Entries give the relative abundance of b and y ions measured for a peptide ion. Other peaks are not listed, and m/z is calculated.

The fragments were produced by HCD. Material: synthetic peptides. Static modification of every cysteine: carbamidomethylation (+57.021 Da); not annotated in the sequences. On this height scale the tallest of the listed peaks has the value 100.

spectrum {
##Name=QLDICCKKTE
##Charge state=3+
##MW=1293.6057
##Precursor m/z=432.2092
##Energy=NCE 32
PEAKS
148.060	77% <y1>;
249.108	33% <y2>;
377.203	22% <y3>;
413.183	86% <y6++>;
459.712	3% <b7++>;
469.725	51% <y7++>;
505.298	15% <y4>;
527.239	100% <y8++>;
574.284	14% <b9++>;
583.781	13% <y9++>;
665.329	33% <y5>;
790.322	6% <b6>;
825.359	47% <y6>
}

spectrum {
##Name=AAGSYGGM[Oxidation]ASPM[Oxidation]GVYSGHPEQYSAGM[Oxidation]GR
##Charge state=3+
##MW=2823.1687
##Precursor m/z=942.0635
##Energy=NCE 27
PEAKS
143.081	7% <b2>;
200.103	7% <b3>;
232.140	2% <y2>;
287.135	15% <b4>;
379.169	3% <y7++>;
436.197	4% <y4>;
450.198	9% <b5>;
507.220	4% <b6>;
556.245	11% <y10++>;
564.241	5% <b7>;
594.266	6% <y6>;
624.775	3% <y11++>;
653.286	5% <y12++>;
696.802	13% <y13++>;
711.277	6% <b8>;
757.330	4% <y7>;
778.333	24% <y14++>;
782.314	9% <b9>;
827.868	3% <y15++>;
856.378	11% <y16++>;
857.353	8% <b18++>;
869.346	12% <b10>;
885.388	4% <y8>;
929.896	2% <y17++>;
970.401	2% <b20++>;
978.422	100% <y18++>;
1014.431	2% <y9>;
1021.938	49% <y19++>;
1057.457	29% <y20++>;
1111.484	36% <y10>;
1130.975	6% <y21++>;
1159.485	18% <y22++>;
1170.455	1% <b13>;
1187.996	45% <y23++>;
1248.543	2% <y11>;
1269.524	11% <b14>;
1305.564	2% <y12>;
1341.555	3% <y26++>;
1392.596	4% <y13>;
1555.659	4% <y14>
}

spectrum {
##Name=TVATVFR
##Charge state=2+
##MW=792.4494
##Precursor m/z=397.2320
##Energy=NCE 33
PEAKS
175.119	30% <y1>;
201.123	20% <b2>;
272.160	4% <b3>;
322.187	6% <y2>;
421.256	7% <y3>;
522.303	17% <y4>;
593.341	100% <y5>;
692.409	4% <y6>
}

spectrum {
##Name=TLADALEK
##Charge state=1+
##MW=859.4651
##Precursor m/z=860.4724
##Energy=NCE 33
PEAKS
147.113	39% <y1>;
215.139	88% <b2>;
276.155	51% <y2>;
286.176	25% <b3>;
389.239	64% <y3>;
401.203	69% <b4>;
460.277	100% <y4>;
472.240	81% <b5>;
575.304	51% <y5>;
585.324	32% <b6>;
646.341	47% <y6>
}

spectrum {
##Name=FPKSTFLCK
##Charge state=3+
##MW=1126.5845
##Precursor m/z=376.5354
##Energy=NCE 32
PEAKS
147.113	22% <y1>;
210.617	2% <y3++>;
245.128	3% <b2>;
281.155	2% <b5++>;
284.152	2% <y4++>;
307.143	100% <y2>;
373.223	5% <b3>;
411.231	1% <b7++>;
420.228	52% <y3>;
442.239	11% <y7++>;
460.255	3% <b4>;
490.765	13% <y8++>;
561.303	8% <b5>;
567.296	17% <y4>;
668.344	9% <y5>;
708.372	4% <b6>;
755.376	49% <y6>;
883.471	16% <y7>
}

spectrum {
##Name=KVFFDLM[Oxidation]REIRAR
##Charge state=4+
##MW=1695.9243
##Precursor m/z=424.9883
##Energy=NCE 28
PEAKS
175.119	3% <y1>;
228.171	2% <b2>;
246.156	1% <y2>;
258.174	48% <y4++>;
354.206	32% <y8+++>;
441.571	6% <y10+++>;
490.594	100% <y11+++>;
522.307	2% <b4>;
523.617	96% <y12+++>;
527.281	5% <b8++>;
530.806	3% <y8++>;
588.319	3% <y9++>;
591.802	7% <b9++>;
637.334	6% <b5>;
661.854	5% <y10++>;
735.388	3% <y11++>
}

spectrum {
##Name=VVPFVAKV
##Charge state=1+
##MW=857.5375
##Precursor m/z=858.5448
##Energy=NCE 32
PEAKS
199.144	9% <b2>;
246.181	23% <y2>;
296.197	10% <b3>;
317.218	27% <y3>;
416.287	20% <y4>;
443.265	29% <b4>;
542.334	15% <b5>;
563.355	5% <y5>;
613.371	11% <b6>;
660.408	100% <y6>;
741.466	2% <b7>;
759.476	7% <y7>
}

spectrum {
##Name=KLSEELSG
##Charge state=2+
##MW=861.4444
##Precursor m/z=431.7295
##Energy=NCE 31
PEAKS
163.071	100% <y2>;
242.186	10% <b2>;
394.213	5% <b7++>;
458.261	13% <b4>;
587.304	59% <b5>;
700.388	43% <b6>
}

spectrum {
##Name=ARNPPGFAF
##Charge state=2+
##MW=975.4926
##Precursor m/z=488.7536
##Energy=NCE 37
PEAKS
166.086	100% <y1>;
228.146	10% <b2>;
237.123	24% <y2>;
297.161	2% <b6++>;
342.188	29% <b3>;
370.696	5% <b7++>;
406.214	2% <b8++>;
439.241	4% <b4>;
538.266	1% <y5>;
593.315	52% <b6>;
635.319	4% <y6>;
740.384	59% <b7>;
811.421	18% <b8>
}

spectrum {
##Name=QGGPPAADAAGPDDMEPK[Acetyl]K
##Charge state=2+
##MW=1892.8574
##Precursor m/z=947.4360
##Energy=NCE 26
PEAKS
147.113	5% <y1>;
414.271	70% <y3>;
508.251	10% <b6>;
543.314	5% <y4>;
579.289	3% <b7>;
674.354	10% <y5>;
694.315	10% <b8>;
765.353	4% <b9>;
789.381	5% <y6>;
826.385	100% <y16++>;
836.390	9% <b10>;
854.896	25% <y17++>;
883.407	4% <y18++>;
1001.461	21% <y8>;
1058.482	64% <y9>;
1129.519	38% <y10>;
1200.557	28% <y11>;
1315.583	33% <y12>;
1386.621	33% <y13>;
1457.658	5% <y14>;
1480.601	11% <b16>;
1554.710	20% <y15>
}

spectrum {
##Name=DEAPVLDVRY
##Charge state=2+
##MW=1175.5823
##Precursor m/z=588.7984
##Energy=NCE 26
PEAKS
182.081	2% <y1>;
245.077	59% <b2>;
316.114	22% <b3>;
338.182	3% <y2>;
413.167	3% <b4>;
431.245	100% <y7++>;
437.251	14% <y3>;
466.764	25% <y8++>;
512.235	2% <b5>;
552.278	11% <y4>;
625.319	1% <b6>;
665.362	23% <y5>;
764.430	11% <y6>;
861.483	86% <y7>;
932.520	15% <y8>
}

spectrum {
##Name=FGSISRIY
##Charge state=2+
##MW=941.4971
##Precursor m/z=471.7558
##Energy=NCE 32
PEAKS
182.081	11% <y1>;
205.097	33% <b2>;
292.129	11% <b3>;
295.165	2% <y2>;
324.677	2% <b6++>;
451.266	5% <y3>;
538.298	64% <y4>;
648.346	9% <b6>;
651.382	28% <y5>;
738.414	61% <y6>;
761.430	2% <b7>;
795.436	100% <y7>
}